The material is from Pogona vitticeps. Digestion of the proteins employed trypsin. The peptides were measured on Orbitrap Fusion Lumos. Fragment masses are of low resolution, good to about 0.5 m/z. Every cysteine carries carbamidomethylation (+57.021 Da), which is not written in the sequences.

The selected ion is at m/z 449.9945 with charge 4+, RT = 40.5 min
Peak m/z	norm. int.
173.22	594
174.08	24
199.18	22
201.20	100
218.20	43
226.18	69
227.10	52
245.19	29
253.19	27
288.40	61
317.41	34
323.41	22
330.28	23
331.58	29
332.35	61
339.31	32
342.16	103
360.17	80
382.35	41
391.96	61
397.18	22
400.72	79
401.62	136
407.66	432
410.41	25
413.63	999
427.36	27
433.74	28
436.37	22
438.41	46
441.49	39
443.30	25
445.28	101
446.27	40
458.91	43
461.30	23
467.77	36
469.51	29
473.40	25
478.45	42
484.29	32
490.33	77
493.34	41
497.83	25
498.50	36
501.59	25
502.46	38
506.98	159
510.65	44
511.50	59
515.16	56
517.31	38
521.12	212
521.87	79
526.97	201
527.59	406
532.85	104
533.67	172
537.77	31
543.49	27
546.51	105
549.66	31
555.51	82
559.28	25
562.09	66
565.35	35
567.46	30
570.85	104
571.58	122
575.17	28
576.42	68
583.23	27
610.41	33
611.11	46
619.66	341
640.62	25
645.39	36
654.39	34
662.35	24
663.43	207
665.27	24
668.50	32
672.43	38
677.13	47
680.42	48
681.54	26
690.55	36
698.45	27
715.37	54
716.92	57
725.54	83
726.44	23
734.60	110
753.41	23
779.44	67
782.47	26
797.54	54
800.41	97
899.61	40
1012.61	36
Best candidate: SIEDDPKLVHSMKVAK (secure, 99%)
Mods: none; Molecular formula: C78H133N21O25S; Precursor mass error: -0.7 ppm; Explained intensity: 44%; Bond coverage: 9 of 15; Taxon: Pogona vitticeps; Measured neutral mass: 1795.949 Da; Stretches of unproven order: S1-I2, P6-K7, M12-V14, A15-K16
Fragment ions: a2 at 173.22; b2 at 201.20; y2 at 218.20; b3 at 330.28; y11^3+ at 413.63; y4 or b4 at 445.28; y9^2+ at 506.98; b14^3+ at 527.59; y10^2+ or y15^3+ at 570.85; y5 at 576.42; y11^2+ at 619.66; y6 at 663.43; y13-H2O^2+ at 725.54; y13^2+ at 734.60; y7 at 800.41; y8 at 899.61; y9 at 1012.61